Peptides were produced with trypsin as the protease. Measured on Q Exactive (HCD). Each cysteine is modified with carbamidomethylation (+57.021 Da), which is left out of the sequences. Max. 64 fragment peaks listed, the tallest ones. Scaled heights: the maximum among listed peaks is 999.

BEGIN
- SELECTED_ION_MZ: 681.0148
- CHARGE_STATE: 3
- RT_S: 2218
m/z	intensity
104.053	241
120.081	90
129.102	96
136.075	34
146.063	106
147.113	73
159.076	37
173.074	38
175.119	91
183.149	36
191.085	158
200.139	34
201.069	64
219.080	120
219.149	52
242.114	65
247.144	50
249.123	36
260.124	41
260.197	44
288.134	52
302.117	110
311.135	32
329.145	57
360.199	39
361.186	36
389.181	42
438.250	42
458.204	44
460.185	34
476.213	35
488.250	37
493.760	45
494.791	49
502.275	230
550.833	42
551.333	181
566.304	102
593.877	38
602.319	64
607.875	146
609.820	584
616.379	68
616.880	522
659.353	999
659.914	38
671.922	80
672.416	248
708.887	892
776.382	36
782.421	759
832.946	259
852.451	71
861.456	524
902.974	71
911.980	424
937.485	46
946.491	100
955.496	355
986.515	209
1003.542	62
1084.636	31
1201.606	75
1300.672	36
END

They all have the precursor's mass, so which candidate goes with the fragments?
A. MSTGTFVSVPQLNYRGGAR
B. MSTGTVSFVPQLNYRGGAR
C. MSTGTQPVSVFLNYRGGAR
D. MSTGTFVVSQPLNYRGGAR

Pick D, MSTGTFVVSQPLNYRGGAR. How many b and y ions does each candidate match? 11 for A, 9 for B, 8 for C and 14 for D.

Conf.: 99%
Identified fragments: 175.12 (y1), 360.20 (y4), 1003.54 (y9), 502.28 (y9 2+), 566.30 (y10 2+), 609.82 (y11 2+), 659.35 (y12 2+), 708.89 (y13 2+), 782.42 (y14 2+), 832.95 (y15 2+), 861.46 (y16 2+), 911.98 (y17 2+), 955.50 (y18 2+), 219.08 (b2), 776.38 (y7-NH3), 986.52 (y9-NH3), 493.76 (y9-NH3 2+), 1201.61 (y11-NH3), 1300.67 (y12-NH3), 852.45 (y16-H2O 2+), 902.97 (y17-H2O 2+), 946.49 (y18-H2O 2+), 201.07 (b2-H2O), 302.12 (b3-H2O), 460.19 (b5-H2O), 191.09 (a2), 159.08 (int(TG)), 219.15 (int(FV-CO)), 242.11 (int(TGT-H2O)), 247.14 (int(FV)), 249.12 (int(TF)), 260.12 (int(TGT)), 488.25 (int(PLNY)), 104.05 (immonium M), 120.08 (immonium F), 136.08 (immonium Y)